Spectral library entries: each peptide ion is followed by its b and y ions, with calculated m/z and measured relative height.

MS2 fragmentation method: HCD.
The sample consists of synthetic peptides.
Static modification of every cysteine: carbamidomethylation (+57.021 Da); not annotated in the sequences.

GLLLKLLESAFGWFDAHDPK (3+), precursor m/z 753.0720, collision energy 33
147.11	21	y1
171.11	7	b2
244.17	100	y2
284.20	36	b3
359.19	3	y3
397.28	12	b4
484.31	7	b9^2+
496.25	8	y4
508.24	2	y8^2+
536.75	3	y9^2+
567.29	11	y5
638.46	12	b6
682.32	13	y6
751.54	9	b7
810.38	3	y14^2+
829.38	34	y7
880.59	9	b8
930.97	3	y16^2+
967.62	7	b9
1007.53	10	b18^2+
1015.46	8	y8
1038.66	13	b10
1072.48	19	y9
1219.55	4	y10
1242.75	7	b12
1377.62	3	y12

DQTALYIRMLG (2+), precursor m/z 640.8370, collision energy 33
189.12	45	y2
244.09	100	b2
345.14	30	b3
416.18	18	b4
476.26	28	y4
529.26	19	b5
589.35	39	y5
752.41	93	y6
865.50	65	y7
936.53	48	y8
1037.58	58	y9

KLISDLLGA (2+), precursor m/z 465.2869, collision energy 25
147.08	96	y2
242.19	2	b2
260.16	12	y3
335.71	2	b6^2+
355.27	14	b3
373.24	2	y4
392.25	6	b7^2+
420.76	7	b8^2+
442.30	3	b4
488.27	1	y5
557.33	9	b5
575.30	4	y6
670.41	65	b6
688.39	1	y7
783.50	100	b7
840.52	19	b8

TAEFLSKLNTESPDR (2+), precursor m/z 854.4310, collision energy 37
173.09	76	b2
175.12	61	y1
302.13	93	b3
387.20	22	y3
449.20	31	b4
474.23	48	y4
603.27	16	y5
704.32	28	y6
818.36	56	y7
931.45	69	y8
1059.54	46	y9
1146.57	100	y10
1259.66	33	y11
1406.73	21	y12

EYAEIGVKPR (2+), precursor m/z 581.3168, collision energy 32
175.12	3	y1
272.17	20	y2
278.68	4	y5^2+
293.11	22	b2
335.22	17	y6^2+
364.15	14	b3
399.75	8	y7^2+
400.27	21	y3
435.26	26	y8^2+
493.19	14	b4
499.34	9	y4
516.80	12	y9^2+
556.36	100	y5
606.28	2	b5
663.30	1	b6
669.44	43	y6
762.37	1	b7
798.48	24	y7
869.52	35	y8
987.51	1	b9
1032.58	1	y9

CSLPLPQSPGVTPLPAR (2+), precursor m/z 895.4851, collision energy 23
175.12	2	y1
248.07	6	b2
343.21	9	y3
361.15	23	b3
458.21	6	b4
571.29	37	b5
610.34	27	y12^2+
654.39	12	y6
666.89	2	y13^2+
668.34	1	b6
715.41	100	y14^2+
771.95	17	y15^2+
796.40	4	b7
883.43	8	b8
907.54	20	y9
994.57	11	y10
1122.63	2	y11
1136.58	7	b11
1219.68	74	y12
1237.62	4	b12
1332.76	3	y13
1429.82	26	y14
1447.76	3	b14

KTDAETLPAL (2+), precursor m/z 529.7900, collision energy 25
132.10	18	y1
203.14	6	y2
230.15	1	b2
300.19	91	y3
323.66	1	b6^2+
345.18	1	b3
380.20	4	b7^2+
413.28	3	y4
416.21	1	b4
428.72	15	b8^2+
464.24	5	b9^2+
514.32	1	y5
545.26	4	b5
646.30	6	b6
759.39	100	b7
927.48	31	b9
930.48	1	y9

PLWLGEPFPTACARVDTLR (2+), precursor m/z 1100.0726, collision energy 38
175.12	63	y1
211.14	90	b2
288.20	6	y2
389.25	100	y3
397.22	77	b3
504.28	8	y4
510.31	16	b4
567.33	7	b5
603.35	11	y5
630.33	14	y11^2+
696.37	11	b6
752.39	53	y13^2+
845.42	6	y15^2+
901.96	5	y16^2+
995.00	6	y17^2+
1051.55	10	y18^2+
1259.65	10	y11
1503.77	11	y13
1596.80	4	b14
1810.89	16	b16